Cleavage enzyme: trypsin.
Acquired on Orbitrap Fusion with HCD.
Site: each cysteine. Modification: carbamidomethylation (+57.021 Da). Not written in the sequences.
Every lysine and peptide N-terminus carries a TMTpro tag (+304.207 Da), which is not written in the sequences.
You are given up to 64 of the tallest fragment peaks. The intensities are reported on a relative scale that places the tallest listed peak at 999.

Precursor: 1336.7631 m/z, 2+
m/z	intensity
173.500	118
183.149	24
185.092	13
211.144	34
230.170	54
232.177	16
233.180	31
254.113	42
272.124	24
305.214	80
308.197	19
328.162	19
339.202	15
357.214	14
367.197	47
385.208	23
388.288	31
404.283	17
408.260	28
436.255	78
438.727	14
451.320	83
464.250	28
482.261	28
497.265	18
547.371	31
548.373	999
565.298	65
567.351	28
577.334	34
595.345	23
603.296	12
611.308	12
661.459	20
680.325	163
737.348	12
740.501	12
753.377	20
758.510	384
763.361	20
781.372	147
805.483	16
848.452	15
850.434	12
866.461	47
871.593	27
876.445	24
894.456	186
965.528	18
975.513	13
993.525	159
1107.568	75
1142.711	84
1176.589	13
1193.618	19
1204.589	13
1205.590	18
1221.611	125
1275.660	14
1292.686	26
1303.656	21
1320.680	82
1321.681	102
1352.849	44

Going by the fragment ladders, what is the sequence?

The precursor at m/z 1336.7631, charge 2+, has a neutral mass of 2671.512 Da.

y series, C-terminal residue first, counted from water plus a proton (19.018):
y1 451.320: +432.302 = K(+304.21)
y2 548.373: +97.053 = P
y3 661.459: +113.086 = L/I
y4 758.510: +97.051 = P
y5 871.593: +113.083 = L/I
y? 1142.711: +271.118 = maybe D + R; order not shown
y? 1352.849: +210.138 = maybe L/I + P; order not shown
Difference between MH+ and the last y ion: 1319.67 = residues not identified by this step

For the b series, read from the N-terminus and start from a proton (1.007):
b1 436.255: +435.248 = M with the terminal +304.21
b2 565.298: +129.043 = E
b3 680.325: +115.027 = D
b4 781.372: +101.047 = T
b5 894.456: +113.084 = L/I
b6 993.525: +99.069 = V
b7 1107.568: +114.043 = N
b8 1221.611: +114.043 = N
b9 1320.680: +99.069 = V

Together the steps give MEDTLVNNV[210.138][271.118]LPLPK, with each open stretch written as its mass. Leu and Ile weigh the same, so both are written L.

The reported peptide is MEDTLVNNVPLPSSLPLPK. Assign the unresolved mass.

PL accounts for the 210.138 gap (calc. 210.137).
PSS accounts for the 271.118 gap (calc. 271.117).
Total: 2671.512 Da calculated, 2671.512 Da from the precursor.

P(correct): 0.99
Annotated peaks: y1 +K at 451.320 | y2 +P at 548.373 | y3 +L at 661.459 | y4 +P at 758.510 | y5 +L at 871.593 | y8 +PSS at 1142.711 | y10 +PL at 1352.849 | b1 +M at 436.255 | b2 +E at 565.298 | b3 +D at 680.325 | b4 +T at 781.372 | b5 +L at 894.456 | b6 +V at 993.525 | b7 +N at 1107.568 | b8 +N at 1221.611 | b9 +V at 1320.680 | y4-H2O at 740.501 | b4-H2O at 763.361 | b5-H2O at 876.445 | b6-H2O at 975.513 | b8-NH3 at 1204.589 | b9-NH3 at 1303.656 | a1 at 408.260 | a4 at 753.377 | a5 at 866.461 | a6 at 965.528 | a8 at 1193.618 | a9 at 1292.686 | internal-PL-CO at 183.149 | internal-PS at 185.092 | internal-PL at 211.144 | internal-PSS-H2O at 254.113 | internal-PSS at 272.124 | internal-PLP at 308.197 | internal-VNN at 328.162 | internal-LPSS at 385.208 | internal-PLPSS at 482.261 | internal-PLPSSL at 595.345 | tag ion at 305.214 | b8-NH3 M+1 at 1205.590 | b9 M+1 at 1321.681